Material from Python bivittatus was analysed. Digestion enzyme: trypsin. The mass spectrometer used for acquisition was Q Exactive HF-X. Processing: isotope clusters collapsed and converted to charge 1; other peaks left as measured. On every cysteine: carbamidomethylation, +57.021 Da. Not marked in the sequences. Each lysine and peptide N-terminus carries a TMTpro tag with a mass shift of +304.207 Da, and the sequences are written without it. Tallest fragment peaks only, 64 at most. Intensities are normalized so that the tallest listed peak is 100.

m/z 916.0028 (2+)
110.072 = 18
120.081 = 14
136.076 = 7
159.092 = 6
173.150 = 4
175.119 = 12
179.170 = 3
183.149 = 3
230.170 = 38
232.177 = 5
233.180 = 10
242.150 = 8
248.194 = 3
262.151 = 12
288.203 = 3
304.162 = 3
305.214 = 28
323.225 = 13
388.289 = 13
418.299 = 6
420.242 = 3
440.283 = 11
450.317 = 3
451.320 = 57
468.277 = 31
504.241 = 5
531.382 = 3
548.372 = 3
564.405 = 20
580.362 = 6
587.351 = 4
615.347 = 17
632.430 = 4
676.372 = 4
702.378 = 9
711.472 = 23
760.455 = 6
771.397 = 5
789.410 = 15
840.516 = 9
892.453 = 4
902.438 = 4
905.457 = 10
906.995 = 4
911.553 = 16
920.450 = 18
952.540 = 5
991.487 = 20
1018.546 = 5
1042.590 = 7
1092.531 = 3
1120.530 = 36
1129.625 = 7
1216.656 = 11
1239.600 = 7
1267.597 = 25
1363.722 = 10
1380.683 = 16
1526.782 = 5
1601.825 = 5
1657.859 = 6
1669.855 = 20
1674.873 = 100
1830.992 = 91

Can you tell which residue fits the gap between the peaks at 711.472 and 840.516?
gap=129.044; residue=glutamate (E); residue mass=129.043

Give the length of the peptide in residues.
It contains 10 residues.

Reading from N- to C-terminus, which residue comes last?
Lysine [K].

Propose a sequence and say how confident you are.
YFSSMAEFLK - 99%

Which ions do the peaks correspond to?
120.081 [F immonium], 136.076 [Y immonium], 305.214 [whole tag], 440.283 [a1], 451.320 [y1], 468.277 [b1], 564.405 [y2], 587.351 [a2], 615.347 [b2], 702.378 [b3], 711.472 [y3], 771.397 [b4-H2O], 789.410 [b4], 840.516 [y4], 892.453 [a5], 902.438 [b5-H2O], 906.995 [p-H2O(2+)], 911.553 [y5], 920.450 [b5], 991.487 [b6], 1042.590 [y6], 1092.531 [a7], 1120.530 [b7], 1129.625 [y7], 1216.656 [y8], 1239.600 [a8], 1267.597 [b8], 1363.722 [y9], 1380.683 [b9], 1830.992 [p]

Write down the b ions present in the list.
b1, b2, b3, b4, b5, b6, b7, b8 and b9.

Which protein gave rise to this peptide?
U4/U6 small nuclear ribonucleoprotein Prp31 (PRPF31, A0A9F2R7D3), residues 478 to 487.